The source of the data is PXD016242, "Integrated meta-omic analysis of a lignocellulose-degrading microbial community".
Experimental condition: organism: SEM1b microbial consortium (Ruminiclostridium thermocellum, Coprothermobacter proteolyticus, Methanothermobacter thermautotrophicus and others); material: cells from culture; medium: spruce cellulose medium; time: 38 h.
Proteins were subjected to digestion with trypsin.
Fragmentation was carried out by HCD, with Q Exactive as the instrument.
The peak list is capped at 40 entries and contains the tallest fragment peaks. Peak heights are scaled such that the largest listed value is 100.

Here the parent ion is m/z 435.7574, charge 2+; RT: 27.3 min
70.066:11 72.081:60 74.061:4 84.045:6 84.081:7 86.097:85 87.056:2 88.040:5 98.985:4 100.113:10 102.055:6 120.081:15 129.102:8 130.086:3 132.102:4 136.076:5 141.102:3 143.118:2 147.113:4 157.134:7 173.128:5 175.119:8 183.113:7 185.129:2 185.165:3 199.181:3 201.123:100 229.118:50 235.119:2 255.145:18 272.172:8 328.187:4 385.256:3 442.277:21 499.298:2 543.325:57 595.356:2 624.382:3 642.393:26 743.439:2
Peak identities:
70.066: imm. P
72.081: imm. V
74.061: imm. T
86.097: imm. L/I
88.040: a1
175.119: y1
201.123: a2
229.118: b2
255.145: y2-17
272.172: y2
328.187: b3
385.256: y3
442.277: y4
543.325: y5
624.382: y6-18
642.393: y6
Possible peptides:
1) DLVTGLPR, probability 0.99
Mods: none
Share of listed intensity explained: 80%
Backbone bonds with an ion: 6 of 7
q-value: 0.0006
Precursor neutral mass: 869.500 Da
Residues the ladder does not order: D1-L2